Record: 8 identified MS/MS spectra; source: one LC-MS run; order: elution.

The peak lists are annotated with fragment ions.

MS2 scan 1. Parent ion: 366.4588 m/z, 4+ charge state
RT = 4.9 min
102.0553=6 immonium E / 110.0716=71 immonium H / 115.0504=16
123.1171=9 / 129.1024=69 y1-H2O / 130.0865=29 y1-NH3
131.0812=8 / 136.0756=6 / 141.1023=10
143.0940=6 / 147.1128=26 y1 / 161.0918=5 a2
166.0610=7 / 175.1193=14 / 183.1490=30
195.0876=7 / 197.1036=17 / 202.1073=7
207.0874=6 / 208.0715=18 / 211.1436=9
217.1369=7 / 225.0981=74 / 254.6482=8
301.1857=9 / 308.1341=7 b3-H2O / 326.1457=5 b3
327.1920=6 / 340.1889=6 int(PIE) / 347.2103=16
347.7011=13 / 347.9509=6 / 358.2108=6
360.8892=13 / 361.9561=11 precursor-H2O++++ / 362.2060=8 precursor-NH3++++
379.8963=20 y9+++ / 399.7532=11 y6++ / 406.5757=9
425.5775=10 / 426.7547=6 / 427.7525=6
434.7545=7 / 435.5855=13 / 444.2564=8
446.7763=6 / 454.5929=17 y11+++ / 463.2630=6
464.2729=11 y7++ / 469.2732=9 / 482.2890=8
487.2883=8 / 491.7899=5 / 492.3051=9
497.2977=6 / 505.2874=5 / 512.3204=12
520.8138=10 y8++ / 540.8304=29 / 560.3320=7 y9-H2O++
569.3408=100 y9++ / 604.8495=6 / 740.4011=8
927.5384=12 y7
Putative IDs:
1) TSHPIEK(gg)RPGVK, confident, 99%
Neutral mass: 1461.806 Da

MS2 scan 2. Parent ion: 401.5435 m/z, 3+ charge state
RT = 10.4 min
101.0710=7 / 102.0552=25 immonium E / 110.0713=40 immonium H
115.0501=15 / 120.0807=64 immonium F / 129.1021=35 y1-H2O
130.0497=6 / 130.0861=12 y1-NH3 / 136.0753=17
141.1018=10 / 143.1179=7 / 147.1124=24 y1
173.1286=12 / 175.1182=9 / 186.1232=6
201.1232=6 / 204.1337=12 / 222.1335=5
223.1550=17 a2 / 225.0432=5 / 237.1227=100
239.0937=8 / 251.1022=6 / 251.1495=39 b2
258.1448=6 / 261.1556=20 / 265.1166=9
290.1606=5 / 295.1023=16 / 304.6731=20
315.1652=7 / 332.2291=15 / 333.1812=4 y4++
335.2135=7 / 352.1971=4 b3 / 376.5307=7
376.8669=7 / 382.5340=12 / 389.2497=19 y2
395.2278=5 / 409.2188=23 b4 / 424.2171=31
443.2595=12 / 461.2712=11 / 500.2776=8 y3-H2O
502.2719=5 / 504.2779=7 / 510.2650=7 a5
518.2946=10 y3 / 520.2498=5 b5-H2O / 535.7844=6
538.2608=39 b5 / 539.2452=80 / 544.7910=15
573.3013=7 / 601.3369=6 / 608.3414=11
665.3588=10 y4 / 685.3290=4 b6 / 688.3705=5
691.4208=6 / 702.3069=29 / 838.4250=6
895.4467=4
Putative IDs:
1) HLTGEFEK(gg)K, confident, 99%
Neutral mass: 1201.609 Da

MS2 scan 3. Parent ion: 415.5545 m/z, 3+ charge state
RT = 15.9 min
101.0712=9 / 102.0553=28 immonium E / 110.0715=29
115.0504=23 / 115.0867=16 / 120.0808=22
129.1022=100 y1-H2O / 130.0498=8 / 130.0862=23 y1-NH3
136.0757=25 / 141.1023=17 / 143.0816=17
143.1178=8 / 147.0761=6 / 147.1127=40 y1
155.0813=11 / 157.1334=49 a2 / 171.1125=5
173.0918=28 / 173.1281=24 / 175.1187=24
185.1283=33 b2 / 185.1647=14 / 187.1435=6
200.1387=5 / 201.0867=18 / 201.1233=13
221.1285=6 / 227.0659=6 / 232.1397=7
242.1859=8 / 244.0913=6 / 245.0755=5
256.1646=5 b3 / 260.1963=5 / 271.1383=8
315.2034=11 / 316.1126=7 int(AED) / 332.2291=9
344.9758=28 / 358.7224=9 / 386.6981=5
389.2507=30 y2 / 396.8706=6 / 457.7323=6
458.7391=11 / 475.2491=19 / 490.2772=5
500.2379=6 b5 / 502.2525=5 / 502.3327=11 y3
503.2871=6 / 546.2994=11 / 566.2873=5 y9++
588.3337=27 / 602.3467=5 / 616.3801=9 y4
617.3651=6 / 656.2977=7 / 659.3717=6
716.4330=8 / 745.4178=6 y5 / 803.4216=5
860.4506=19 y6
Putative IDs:
1) LAAEDENIK(gg)K, confident, 99%
Neutral mass: 1243.642 Da

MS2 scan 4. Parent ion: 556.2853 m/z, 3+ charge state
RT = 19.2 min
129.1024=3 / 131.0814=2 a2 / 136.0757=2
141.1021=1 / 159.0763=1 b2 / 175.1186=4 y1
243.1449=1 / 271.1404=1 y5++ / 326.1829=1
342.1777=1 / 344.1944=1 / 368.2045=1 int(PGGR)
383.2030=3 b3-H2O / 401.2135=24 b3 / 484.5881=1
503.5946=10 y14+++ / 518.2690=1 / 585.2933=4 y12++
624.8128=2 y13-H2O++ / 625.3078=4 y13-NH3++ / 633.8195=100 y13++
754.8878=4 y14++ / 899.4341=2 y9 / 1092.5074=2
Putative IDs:
1) SAK(gg)PGGRPFGGPPGDR, fairly confident, 90%
Neutral mass: 1665.834 Da

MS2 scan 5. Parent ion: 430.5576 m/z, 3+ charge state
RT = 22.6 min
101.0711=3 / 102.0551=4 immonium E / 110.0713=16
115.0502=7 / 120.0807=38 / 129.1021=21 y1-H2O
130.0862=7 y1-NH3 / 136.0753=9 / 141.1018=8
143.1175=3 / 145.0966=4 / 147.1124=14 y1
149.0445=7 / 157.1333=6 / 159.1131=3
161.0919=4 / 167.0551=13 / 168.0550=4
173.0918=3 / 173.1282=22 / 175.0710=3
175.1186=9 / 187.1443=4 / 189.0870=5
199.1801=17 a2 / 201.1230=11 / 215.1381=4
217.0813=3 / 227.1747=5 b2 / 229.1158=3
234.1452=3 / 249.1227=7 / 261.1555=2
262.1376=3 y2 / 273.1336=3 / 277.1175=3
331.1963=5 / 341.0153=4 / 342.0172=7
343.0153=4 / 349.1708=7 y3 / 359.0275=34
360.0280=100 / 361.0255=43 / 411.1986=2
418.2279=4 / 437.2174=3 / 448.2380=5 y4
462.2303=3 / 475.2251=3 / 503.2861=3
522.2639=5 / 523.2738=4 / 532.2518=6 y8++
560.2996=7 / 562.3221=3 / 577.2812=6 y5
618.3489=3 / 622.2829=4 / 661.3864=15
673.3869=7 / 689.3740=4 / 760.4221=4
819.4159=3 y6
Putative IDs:
1) LLDEK(gg)EVSDK, fairly confident, 90%
Neutral mass: 1288.651 Da

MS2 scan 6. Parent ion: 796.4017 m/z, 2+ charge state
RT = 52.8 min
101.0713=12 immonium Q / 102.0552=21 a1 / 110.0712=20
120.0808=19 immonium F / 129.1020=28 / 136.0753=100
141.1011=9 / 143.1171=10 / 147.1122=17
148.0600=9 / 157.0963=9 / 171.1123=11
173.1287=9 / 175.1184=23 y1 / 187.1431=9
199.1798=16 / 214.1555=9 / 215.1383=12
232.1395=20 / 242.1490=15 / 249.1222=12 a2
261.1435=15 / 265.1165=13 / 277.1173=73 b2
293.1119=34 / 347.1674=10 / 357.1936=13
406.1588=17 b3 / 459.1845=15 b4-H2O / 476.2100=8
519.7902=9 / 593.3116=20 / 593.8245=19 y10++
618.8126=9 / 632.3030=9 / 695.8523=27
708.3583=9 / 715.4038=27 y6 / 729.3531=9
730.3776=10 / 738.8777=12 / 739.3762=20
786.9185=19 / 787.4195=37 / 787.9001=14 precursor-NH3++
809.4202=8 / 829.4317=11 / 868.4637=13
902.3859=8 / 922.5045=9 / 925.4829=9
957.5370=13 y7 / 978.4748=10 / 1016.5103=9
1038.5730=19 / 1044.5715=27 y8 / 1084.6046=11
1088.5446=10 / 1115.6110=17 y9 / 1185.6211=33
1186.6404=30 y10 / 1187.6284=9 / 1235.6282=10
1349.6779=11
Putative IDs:
1) EFEAASK(gg)GLEQLR, fairly confident, 90%
Neutral mass: 1590.789 Da

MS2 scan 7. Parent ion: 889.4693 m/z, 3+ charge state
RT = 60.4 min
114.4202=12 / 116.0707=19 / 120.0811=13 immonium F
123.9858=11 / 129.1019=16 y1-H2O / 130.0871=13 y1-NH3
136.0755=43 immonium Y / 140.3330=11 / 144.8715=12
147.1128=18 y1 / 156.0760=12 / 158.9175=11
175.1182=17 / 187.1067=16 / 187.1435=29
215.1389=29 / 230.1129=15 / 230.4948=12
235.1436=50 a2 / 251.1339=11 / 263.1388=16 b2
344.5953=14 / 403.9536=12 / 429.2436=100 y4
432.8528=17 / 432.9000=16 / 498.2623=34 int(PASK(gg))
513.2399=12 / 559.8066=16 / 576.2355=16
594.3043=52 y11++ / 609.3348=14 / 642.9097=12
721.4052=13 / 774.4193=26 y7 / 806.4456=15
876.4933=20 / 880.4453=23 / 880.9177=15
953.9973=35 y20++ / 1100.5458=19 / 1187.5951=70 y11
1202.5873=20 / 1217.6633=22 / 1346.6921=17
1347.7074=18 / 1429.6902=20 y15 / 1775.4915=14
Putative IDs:
1) VYPASK(gg)PPAIVGGGAPTTNPTFPANK, fairly confident, 90%
Neutral mass: 2665.386 Da

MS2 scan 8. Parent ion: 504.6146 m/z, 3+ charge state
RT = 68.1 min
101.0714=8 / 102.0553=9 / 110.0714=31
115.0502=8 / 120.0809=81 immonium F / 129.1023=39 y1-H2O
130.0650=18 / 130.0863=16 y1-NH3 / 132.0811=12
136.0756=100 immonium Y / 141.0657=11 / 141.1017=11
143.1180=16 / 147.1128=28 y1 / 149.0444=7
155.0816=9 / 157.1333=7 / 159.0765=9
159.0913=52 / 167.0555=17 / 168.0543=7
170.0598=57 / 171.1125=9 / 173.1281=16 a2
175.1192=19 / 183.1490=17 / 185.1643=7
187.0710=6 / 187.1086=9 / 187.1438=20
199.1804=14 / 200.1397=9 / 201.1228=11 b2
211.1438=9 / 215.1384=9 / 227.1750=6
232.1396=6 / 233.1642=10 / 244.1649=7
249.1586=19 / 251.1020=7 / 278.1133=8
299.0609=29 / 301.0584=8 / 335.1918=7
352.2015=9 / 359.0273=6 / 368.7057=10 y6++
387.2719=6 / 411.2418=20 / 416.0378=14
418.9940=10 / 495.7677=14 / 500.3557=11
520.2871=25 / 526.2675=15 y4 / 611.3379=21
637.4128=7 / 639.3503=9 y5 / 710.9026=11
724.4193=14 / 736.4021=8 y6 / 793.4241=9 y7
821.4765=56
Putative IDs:
1) LSK(gg)LYGPIFTMK, confident, 99%
Neutral mass: 1510.822 Da

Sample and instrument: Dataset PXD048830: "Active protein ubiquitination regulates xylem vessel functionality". Organism(s): Arabidopsis thaliana. Experimental condition: material: seedling; treatment: dexamethasone (DEX); dose: 10 uM; time: 6 h; medium: Murashige and Skoog medium; extract: ubiquitin remnant (K-ε-GG) peptide immunoprecipitation. The proteins underwent trypsin digestion. For these measurements the instrument was Q Exactive Plus and fragmentation was done by HCD.